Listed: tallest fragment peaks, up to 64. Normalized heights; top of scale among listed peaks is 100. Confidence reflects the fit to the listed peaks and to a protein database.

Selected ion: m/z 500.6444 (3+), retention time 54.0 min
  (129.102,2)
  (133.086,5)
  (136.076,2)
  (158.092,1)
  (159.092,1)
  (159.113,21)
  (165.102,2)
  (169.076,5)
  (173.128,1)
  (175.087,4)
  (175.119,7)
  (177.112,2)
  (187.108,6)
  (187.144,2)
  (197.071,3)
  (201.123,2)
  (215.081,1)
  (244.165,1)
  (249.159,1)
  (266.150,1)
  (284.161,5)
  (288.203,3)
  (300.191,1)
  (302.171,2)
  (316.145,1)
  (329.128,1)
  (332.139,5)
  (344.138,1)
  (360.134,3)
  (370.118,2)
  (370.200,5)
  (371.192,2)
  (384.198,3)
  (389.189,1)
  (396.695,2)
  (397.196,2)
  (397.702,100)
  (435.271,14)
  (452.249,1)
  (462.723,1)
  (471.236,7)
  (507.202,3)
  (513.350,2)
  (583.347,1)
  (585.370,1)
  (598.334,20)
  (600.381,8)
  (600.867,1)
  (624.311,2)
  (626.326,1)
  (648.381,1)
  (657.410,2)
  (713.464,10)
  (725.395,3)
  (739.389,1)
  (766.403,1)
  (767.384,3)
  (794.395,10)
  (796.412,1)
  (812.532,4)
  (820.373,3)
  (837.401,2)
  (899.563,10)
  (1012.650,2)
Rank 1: SVLSTLSVLSIRPK, probability 99%
Formula: C67H122N18O20
Calculated mass: 1498.9083 Da
Matched intensity: 24%
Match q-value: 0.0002
From protein: Protein LTV1 homolog (LTV1, Q7KN79)
Position in protein: 424-437
Observed mass: 1498.911 Da
Peak annotations: 129.102: y1-H2O | 159.113: a2 | 187.108: b2 | 244.165: y2 | 284.161: int. LST-H2O | 300.191: b3 | 302.171: int. LST | 513.350: y4 | 583.347: b6-H2O | 600.381: y5 | 600.867: y11^2 | 657.410: y12^2 | 713.464: y6 | 812.532: y7 | 899.563: y8 | 1012.650: y9

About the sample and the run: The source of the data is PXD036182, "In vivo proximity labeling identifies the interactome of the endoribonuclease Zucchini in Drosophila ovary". Sampled organism(s): Drosophila melanogaster. The sample: material: ovary; extract: streptavidin-enriched biotinylated peptides. Proteolysis was carried out with trypsin. Spectra were recorded on Orbitrap Eclipse using HCD fragmentation.